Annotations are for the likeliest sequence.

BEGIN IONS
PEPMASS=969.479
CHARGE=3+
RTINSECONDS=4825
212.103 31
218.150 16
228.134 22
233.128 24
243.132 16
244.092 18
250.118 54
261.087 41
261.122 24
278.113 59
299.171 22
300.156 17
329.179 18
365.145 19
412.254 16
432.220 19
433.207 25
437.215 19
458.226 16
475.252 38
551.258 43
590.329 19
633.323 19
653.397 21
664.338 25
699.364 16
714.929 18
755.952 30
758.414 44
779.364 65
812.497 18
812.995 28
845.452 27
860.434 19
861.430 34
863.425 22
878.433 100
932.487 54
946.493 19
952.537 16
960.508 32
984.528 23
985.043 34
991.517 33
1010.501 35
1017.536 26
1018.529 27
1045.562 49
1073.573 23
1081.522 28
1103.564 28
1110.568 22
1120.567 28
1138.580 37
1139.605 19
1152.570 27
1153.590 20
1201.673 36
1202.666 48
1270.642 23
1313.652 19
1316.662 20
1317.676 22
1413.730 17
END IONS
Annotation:
| m/z | ion |
|---|---|
| 218.150 | y2 |
| 329.179 | y3-H2O |
| 412.254 | b4 |
| 432.220 | y7^2+ |
| 458.226 | y4-NH3 |
| 475.252 | y4 |
| 653.397 | b6 |
| 699.364 | y6-NH3 |
| 863.425 | y7 |
| 946.493 | y8-CH4SO |
| 952.537 | b9 |
| 1010.501 | y8 |
| 1017.536 | y9-CH4SO |
| 1081.522 | y9 |
| 1152.570 | y10 |
Likeliest peptide: IAVQLQGIEADMLDQEAAFM(ox)QIQEAK, probability 0.90
PTMs: oxidation on M20
Elemental formula: C125H204N32O43S2
Calculated monoisotopic mass: 2905.4201 Da
Cleavages seen: 9 of 25
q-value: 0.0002
Species: Canis lupus

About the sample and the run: The sample under study is from Canis lupus familiaris. Sample conditions: strain: MDCK; material: cells; genotype: FLAG-tagged ASK1 stable expression with tetracycline-inducible Scrib shRNA; extract: biotin switch, anti-FLAG immunoprecipitation of ASK1, trypsin digest. The proteins were cleaved with trypsin. Acquisition was done on Q Exactive.